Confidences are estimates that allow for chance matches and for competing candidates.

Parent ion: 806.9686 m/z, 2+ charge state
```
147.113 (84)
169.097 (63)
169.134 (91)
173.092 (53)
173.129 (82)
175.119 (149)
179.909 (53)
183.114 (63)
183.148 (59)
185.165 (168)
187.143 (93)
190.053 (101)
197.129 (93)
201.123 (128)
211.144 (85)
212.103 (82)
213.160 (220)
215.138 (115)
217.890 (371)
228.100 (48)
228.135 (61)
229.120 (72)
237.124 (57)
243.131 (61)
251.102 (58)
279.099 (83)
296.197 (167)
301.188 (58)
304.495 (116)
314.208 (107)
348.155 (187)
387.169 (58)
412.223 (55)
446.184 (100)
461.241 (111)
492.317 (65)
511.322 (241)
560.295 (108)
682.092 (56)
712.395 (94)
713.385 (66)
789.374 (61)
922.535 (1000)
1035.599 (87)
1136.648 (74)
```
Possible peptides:
1. VLTYTIPISNPLGPK (prob. 0.99)
Calculated mass: 1611.9236 Da | Precursor error: -0.6 ppm | Bond coverage: 9 of 14 | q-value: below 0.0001 | Order not fixed by the main ion series: V1-L2, P7-I8, S9-N10, P11-L12, G13-P14
Labelled peaks: 147.113 y(1); 173.129 int IS-CO; 183.114 int IS-H2O; 183.148 int IP-CO; 185.165 a(2); 187.143 int LT-CO; 197.129 int LT-H2O; 201.123 int IS; 211.144 int IP; 212.103 int NP; 213.160 b(2); 215.138 int LT; 296.197 b(3)-H2O; 301.188 y(3); 314.208 b(3); 511.322 y(5); 712.395 y(7); 922.535 y(9); 1035.599 y(10); 1136.648 y(11)

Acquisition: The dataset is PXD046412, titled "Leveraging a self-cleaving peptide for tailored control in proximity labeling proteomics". The sample material stems from Homo sapiens. Conditions of this sample: material: cells; extract: streptavidin pull-down of biotinylated proteins. Protein digestion was performed with trypsin. Recorded on Q Exactive HF. Fragment peaks have been charge-reduced to 1+ wherever their charge could be determined.